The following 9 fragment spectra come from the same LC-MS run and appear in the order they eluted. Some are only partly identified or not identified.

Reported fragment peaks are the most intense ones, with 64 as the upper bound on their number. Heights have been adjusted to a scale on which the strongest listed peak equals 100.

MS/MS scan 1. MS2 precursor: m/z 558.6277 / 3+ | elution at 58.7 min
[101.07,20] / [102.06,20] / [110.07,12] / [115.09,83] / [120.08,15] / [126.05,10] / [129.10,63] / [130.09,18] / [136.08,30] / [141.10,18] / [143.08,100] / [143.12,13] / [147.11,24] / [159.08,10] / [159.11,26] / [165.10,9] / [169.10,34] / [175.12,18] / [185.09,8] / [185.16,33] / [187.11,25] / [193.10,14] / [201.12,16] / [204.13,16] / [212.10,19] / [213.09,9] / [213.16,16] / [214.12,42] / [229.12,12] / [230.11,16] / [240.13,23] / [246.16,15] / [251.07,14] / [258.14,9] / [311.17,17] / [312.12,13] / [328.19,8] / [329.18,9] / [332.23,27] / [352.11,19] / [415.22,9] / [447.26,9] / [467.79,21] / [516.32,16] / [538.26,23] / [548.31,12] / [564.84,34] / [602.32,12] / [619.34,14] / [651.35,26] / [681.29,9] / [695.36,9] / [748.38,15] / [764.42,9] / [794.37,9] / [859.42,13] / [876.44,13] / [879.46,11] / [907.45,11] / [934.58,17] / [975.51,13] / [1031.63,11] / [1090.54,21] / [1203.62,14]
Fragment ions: {"101.07": "immonium Q", "102.06": "immonium E", "115.09": "a2", "129.10": "y1-H2O", "130.09": "y1-NH3", "143.08": "b2", "147.11": "y1", "212.10": "int(AAS-H2O)", "214.12": "b3", "230.11": "int(AAS)", "240.13": "int(ASV-H2O)", "258.14": "int(ASV)", "328.19": "int(VLD)", "329.18": "int(AASV)", "332.23": "y2", "415.22": "int(SVLD)", "447.26": "y3", "548.31": "y4", "602.32": "y10^2", "619.34": "y5", "695.36": "y12^2", "748.38": "y6", "859.42": "y7-NH3", "876.44": "y7", "975.51": "y8", "1090.54": "y9", "1203.62": "y10"}
Leading candidate: AAAASVLDVQEATDK(+57.02)K (confidence 70%)

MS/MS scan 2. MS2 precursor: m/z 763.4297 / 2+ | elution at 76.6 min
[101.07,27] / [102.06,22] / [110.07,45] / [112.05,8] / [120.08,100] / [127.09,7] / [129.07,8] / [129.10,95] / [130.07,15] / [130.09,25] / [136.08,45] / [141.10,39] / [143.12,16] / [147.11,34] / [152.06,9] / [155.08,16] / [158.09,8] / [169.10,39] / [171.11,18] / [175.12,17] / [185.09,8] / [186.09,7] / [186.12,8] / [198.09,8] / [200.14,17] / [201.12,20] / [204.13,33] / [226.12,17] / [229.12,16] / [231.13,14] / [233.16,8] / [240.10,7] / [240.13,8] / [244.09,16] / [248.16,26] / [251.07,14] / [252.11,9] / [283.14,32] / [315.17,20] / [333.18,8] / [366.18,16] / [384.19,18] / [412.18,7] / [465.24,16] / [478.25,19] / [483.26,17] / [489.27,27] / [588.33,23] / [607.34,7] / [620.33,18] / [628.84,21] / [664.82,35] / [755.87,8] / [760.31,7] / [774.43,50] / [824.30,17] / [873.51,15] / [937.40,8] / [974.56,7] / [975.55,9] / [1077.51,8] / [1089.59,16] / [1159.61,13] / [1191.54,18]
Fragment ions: {"129.10": "y1-H2O", "130.09": "y1-NH3", "143.12": "a2", "147.11": "y1", "171.11": "b2", "283.14": "int(PAN)", "315.17": "y2-H2O", "333.18": "y2", "384.19": "int(PANT)", "483.26": "int(PANTV)", "489.27": "y4", "588.33": "y5", "620.33": "y12-NH3^2", "628.84": "y12^2", "774.43": "y7", "873.51": "y8", "974.56": "y9", "1159.61": "y11"}
Leading candidate: LGVPANTVSVVGVE(+57.02)K (confidence 75%)

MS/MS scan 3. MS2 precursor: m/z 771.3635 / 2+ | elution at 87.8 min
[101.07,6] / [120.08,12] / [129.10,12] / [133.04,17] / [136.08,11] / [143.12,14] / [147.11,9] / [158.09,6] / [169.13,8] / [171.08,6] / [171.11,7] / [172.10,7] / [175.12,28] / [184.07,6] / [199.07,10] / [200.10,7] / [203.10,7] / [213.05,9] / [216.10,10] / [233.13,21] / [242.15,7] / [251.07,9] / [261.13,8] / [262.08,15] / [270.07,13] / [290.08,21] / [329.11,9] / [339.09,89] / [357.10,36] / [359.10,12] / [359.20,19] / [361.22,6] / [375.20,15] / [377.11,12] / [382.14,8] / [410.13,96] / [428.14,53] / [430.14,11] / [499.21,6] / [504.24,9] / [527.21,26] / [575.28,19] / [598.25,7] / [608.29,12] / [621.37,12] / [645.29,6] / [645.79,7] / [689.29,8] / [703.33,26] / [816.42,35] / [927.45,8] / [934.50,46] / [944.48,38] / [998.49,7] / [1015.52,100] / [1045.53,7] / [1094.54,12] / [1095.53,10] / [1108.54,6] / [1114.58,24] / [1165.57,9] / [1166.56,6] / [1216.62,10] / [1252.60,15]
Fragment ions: {"101.07": "immonium Q", "143.12": "int(AV-CO)", "158.09": "y1-NH3", "171.11": "int(AV)", "175.12": "y1", "200.10": "int(AQ)", "213.05": "b2", "216.10": "int(GSA)", "242.15": "int(QL)", "270.07": "b3", "329.11": "a4", "339.09": "b4-H2O", "357.10": "b4", "375.20": "y3", "410.13": "b5-H2O", "428.14": "b5", "499.21": "a6", "504.24": "y4", "527.21": "b6", "575.28": "y5", "598.25": "b7", "703.33": "y6", "816.42": "y7", "927.45": "y8-NH3", "944.48": "y8", "998.49": "y9-NH3", "1015.52": "y9", "1114.58": "y10"}
Leading candidate: DN(-17.03)GSAVAQLQAEAER (confidence 70%)

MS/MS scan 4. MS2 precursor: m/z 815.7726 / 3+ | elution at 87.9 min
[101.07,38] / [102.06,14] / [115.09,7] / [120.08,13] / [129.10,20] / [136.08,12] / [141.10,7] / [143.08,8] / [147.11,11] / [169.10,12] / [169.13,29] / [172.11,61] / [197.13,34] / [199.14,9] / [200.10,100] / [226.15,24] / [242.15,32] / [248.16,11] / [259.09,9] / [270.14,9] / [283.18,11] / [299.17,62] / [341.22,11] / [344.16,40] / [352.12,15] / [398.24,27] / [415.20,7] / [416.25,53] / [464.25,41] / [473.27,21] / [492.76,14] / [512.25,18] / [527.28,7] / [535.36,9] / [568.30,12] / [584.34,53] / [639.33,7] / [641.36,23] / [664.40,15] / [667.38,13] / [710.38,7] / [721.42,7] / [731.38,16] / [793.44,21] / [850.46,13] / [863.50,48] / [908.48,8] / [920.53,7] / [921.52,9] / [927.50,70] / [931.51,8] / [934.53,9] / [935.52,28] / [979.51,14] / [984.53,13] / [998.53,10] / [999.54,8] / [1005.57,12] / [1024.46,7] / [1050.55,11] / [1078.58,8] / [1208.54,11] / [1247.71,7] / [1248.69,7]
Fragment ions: {"101.07": "a1", "102.06": "immonium E", "115.09": "int(AA-CO)", "129.10": "y1-H2O", "141.10": "int(AP-CO)", "143.08": "int(AA)", "147.11": "y1", "169.10": "int(AP)", "169.13": "int(PV-CO)", "172.11": "a2", "197.13": "int(PV)", "199.14": "int(VV)", "200.10": "b2", "226.15": "int(PK)", "248.16": "y2", "259.09": "int(EE)", "270.14": "int(PAT)", "299.17": "b3", "341.22": "int(AVVA)", "344.16": "int(PVM(+15.99))", "398.24": "b4", "415.20": "int(APVM(+15.99))", "416.25": "y4", "464.25": "y9^2", "512.25": "int(PVM(+15.99)PA)", "535.36": "int(PKPVL)", "568.30": "int(PVLEE)", "584.34": "y6", "639.33": "int(PVLEEA)", "664.40": "int(PKPVLE)", "667.38": "y7-CH4SO", "731.38": "y7", "863.50": "y9-CH4SO", "927.50": "y9", "931.51": "y18^2", "934.53": "y10-CH4SO", "998.53": "y10", "1005.57": "b10"}
Leading candidate: (+57.02)-AAVVADPKPVLEEAAPVM(+15.99)PAPATK (confidence 75%)

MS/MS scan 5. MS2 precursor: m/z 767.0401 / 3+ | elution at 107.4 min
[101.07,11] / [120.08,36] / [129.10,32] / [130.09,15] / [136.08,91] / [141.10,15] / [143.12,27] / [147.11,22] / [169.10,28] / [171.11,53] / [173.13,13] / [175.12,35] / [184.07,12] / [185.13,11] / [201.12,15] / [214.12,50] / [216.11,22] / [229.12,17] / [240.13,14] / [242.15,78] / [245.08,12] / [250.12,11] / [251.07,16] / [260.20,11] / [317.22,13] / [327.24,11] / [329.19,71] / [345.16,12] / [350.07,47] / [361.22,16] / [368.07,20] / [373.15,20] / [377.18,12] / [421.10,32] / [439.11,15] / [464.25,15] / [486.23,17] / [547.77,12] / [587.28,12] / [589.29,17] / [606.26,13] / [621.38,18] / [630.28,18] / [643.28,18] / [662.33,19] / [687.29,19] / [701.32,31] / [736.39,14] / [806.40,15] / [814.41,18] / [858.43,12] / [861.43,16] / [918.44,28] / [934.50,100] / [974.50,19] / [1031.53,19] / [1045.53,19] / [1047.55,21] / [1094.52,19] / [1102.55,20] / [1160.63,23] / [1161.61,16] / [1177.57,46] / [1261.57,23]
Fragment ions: {"129.10": "y1-H2O", "130.09": "y1-NH3", "136.08": "immonium Y", "147.11": "y1", "214.12": "b2", "260.20": "y2", "377.18": "b3", "587.28": "b6-NH3", "806.40": "b8", "918.44": "y7", "1031.53": "y8", "1102.55": "y9"}
Leading candidate: VNYAGVTTNNYALDEVE(+57.02)ELK (confidence 10%) / VNYAGVTTNNYALDEVEE(+57.02)LK (confidence 10%) / VNYAGVTTNNYALDE(+57.02)VEELK (confidence 10%) / VNYAGVTTNNYALD(+57.02)EVEELK (confidence 10%)
Same sequence; the site is what is uncertain.

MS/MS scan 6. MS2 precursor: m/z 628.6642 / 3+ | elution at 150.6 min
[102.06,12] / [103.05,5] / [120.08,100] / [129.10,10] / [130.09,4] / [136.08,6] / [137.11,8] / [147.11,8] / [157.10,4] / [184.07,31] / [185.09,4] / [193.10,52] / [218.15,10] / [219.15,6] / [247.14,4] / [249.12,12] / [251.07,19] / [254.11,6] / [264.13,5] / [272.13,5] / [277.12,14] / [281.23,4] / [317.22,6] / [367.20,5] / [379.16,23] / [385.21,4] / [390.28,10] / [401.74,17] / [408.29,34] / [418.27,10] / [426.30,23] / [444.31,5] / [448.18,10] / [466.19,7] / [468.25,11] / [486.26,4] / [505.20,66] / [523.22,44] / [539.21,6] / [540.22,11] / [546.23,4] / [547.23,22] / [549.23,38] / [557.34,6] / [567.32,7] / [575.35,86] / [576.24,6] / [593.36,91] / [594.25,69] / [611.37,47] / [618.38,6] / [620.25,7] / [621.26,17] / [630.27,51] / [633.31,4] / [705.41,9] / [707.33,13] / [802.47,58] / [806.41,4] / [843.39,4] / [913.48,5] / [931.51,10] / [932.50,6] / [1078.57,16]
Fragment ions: no assignments
Leading candidate: no confident match

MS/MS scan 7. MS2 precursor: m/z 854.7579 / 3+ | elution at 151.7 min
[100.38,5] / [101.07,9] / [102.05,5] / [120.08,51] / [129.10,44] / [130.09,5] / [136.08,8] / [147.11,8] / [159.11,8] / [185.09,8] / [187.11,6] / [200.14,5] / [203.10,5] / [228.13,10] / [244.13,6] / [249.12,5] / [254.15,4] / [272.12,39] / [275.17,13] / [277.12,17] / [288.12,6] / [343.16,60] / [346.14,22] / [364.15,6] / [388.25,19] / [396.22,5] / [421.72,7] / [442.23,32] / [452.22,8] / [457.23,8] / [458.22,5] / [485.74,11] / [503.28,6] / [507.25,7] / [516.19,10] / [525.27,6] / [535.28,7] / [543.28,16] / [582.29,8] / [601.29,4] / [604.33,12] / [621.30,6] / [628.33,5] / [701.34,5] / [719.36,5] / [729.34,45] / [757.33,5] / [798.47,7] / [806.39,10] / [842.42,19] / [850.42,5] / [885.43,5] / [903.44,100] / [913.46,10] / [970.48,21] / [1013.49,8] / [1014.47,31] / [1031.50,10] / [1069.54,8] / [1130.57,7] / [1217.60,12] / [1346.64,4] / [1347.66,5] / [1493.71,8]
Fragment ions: {"101.07": "immonium Q", "102.05": "immonium E", "120.08": "immonium F", "129.10": "a1", "130.09": "y1-NH3", "147.11": "y1", "159.11": "int(SV-CO)", "185.09": "int(PS)", "187.11": "int(SV)", "200.14": "y2-H2O", "228.13": "int(VQ)", "244.13": "a2", "249.12": "int(FE-CO)", "272.12": "b2", "275.17": "y3", "277.12": "int(FE)", "288.12": "int(TGE)", "343.16": "b3", "346.14": "int(FES-H2O)", "364.15": "int(FES)", "388.25": "y4", "442.23": "b4", "452.22": "y9^2", "503.28": "y5", "507.25": "y10-H2O^2", "516.19": "int(PSDTD)", "525.27": "b5-H2O", "543.28": "b5", "582.29": "b6-H2O", "604.33": "y6", "701.34": "y7-H2O", "719.36": "y7", "729.34": "b7", "806.39": "y8", "842.42": "b8", "885.43": "y9-H2O", "903.44": "y9", "913.46": "b9", "970.48": "b10", "1013.49": "y10-H2O", "1014.47": "y10-NH3", "1031.50": "y10", "1069.54": "b11", "1130.57": "y11", "1217.60": "y12", "1346.64": "y13", "1493.71": "y14"}
Leading candidate: (+57.02)-VDAVTGEIAGVFESVQPSDTDLGAK (confidence 70%)

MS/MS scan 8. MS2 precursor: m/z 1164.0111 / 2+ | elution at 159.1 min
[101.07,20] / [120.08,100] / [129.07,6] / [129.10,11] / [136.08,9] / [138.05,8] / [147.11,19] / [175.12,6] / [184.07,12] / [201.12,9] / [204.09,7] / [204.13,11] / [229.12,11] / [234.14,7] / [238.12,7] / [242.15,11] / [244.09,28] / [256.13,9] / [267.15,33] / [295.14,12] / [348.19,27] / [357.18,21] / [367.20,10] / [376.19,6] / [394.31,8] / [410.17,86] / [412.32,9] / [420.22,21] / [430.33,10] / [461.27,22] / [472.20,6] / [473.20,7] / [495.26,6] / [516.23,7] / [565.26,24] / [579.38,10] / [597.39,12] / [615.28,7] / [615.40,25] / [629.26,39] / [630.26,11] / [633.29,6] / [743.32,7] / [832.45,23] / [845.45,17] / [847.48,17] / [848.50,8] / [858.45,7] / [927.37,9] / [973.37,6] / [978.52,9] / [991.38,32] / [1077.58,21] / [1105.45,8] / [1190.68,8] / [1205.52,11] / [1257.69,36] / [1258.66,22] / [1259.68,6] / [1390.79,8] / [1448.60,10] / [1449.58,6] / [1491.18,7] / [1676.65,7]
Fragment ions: {"101.07": "immonium Q", "120.08": "immonium F", "129.10": "y1-H2O", "136.08": "immonium Y", "147.11": "y1", "204.13": "y2", "267.15": "a2", "295.14": "b2", "357.18": "int(DLQ)", "367.20": "y3", "376.19": "int(FDL)", "410.17": "b3", "472.20": "int(DLQD)", "565.26": "y5-CH4SO", "629.26": "y5", "973.37": "y8-H2O", "991.38": "y8", "1205.52": "y10", "1448.60": "y12"}
Leading candidate: FFDLQDLENTIGSW(+31.99)DM(+15.99)YGK (confidence 85%)
Share of listed intensity explained: 47%
Organism: Chlorella vulgaris

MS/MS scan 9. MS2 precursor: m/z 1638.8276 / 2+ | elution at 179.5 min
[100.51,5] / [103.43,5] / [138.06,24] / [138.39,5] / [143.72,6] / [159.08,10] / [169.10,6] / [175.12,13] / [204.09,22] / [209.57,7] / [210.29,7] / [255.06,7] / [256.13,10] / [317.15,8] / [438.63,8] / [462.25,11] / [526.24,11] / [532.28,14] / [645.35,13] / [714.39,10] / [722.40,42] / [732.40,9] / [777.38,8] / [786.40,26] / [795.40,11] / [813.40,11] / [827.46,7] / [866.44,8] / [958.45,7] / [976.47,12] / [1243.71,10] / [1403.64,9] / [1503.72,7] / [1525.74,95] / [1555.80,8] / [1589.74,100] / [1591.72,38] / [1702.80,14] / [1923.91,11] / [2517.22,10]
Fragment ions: {"159.08": "b2", "175.12": "y1", "256.13": "int(PAS)", "317.15": "b4", "462.25": "y4-CH4SO", "526.24": "y4", "532.28": "int(PASLY)", "645.35": "int(PASLYL)", "722.40": "y6-CH4SO", "786.40": "y6", "795.40": "b9-H2O", "813.40": "b9", "958.45": "b10-H2O", "976.47": "b10", "1525.74": "y14-CH4SO", "1555.80": "b16-H2O", "1589.74": "y14", "1702.80": "y15"}
Leading candidate: GTSAQPASLYLSLNGLLPTATNGFDFLGFM(+15.99)R picked at isotope +1 (confidence 90%)
Share of listed intensity explained: 65%

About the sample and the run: Taxonomy: Chlorella vulgaris. Experimental condition: material: whole cells; treatment: spark discharge; extract: pellet; time: directly processed. Enzymatic digestion was performed using trypsin. Measured on Q Exactive (HCD).